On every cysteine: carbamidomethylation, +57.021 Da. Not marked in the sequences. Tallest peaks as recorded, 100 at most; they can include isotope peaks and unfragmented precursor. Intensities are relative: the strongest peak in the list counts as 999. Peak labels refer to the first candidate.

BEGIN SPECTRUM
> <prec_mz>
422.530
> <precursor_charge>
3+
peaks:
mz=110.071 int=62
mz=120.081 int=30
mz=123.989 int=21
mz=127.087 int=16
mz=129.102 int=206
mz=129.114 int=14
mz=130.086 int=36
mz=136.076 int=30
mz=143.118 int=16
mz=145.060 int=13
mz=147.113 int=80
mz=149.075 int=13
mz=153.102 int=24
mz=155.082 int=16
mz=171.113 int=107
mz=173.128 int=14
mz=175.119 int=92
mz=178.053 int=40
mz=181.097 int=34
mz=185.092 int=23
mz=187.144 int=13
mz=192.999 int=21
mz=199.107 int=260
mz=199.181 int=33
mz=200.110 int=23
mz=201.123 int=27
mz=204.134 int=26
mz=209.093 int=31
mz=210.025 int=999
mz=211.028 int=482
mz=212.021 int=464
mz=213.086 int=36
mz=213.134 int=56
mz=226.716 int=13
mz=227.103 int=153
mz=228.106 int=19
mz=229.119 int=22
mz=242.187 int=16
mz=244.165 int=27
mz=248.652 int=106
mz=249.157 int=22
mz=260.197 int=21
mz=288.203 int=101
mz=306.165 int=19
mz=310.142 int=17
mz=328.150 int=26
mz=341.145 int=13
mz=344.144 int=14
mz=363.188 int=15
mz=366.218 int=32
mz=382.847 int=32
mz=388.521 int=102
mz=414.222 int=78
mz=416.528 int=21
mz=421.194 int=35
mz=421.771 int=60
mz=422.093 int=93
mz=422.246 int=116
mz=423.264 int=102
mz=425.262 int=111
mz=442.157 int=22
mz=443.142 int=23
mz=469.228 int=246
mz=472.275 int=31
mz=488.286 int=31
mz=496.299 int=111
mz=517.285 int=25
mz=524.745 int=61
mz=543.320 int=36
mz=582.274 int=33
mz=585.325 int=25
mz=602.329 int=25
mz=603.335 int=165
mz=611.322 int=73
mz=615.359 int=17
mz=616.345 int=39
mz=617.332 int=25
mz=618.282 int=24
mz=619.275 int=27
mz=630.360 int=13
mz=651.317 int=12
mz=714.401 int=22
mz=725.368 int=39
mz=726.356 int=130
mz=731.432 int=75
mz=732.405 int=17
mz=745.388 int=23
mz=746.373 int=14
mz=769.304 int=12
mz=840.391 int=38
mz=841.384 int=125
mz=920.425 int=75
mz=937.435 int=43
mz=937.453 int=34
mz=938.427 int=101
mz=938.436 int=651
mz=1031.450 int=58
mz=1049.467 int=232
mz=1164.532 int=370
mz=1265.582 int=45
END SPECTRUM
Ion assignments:
175.12,y(1)+ +R
288.20,y(2)+ +L
425.26,y(3)+ +H
213.13,y(3)++
496.30,y(4)+ +A
248.65,y(4)++
611.32,y(5)+ +D
306.17,y(5)++
726.36,y(6)+ +N(deam)
841.38,y(7)+ +D
938.44,y(8)+ +P
1164.53,y(10)+ +PE
199.11,b(2)+ +TP
328.15,b(3)+ +E
920.43,y(8)-H2O+
1049.47,y(9)-H2O+
181.10,b(2)-H2O+
310.14,b(3)-H2O+
171.11,a(2)+
416.53,prec-H2O+++
1265.58,prec+
443.14,internal PDN(deam)D
110.07,Imm-H
129.11,Imm-R
200.11,b(2)+ M+1
249.16,y(4)++ M+1
Interpretation: TPEPDN(deam)DAHLR, probability 85%; TPEPDNDAHLR selected as M+1, probability 5%
The extra dalton could be deamidation or an isotope peak.
Share of listed intensity explained: 37%
Order not fixed by the main ion series: none

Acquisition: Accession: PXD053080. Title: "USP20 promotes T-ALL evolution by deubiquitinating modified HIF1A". Organism: Homo sapiens. The sample: material: cell lysate immunoprecipitate; genotype: USP20-Flag overexpression; treatment: anti-Flag (USP20-Flag) pull-down. For digestion, trypsin was used. Spectra were acquired on Orbitrap Exploris 480. Fragment m/z values are singly charged equivalents where a charge could be assigned, and as recorded otherwise.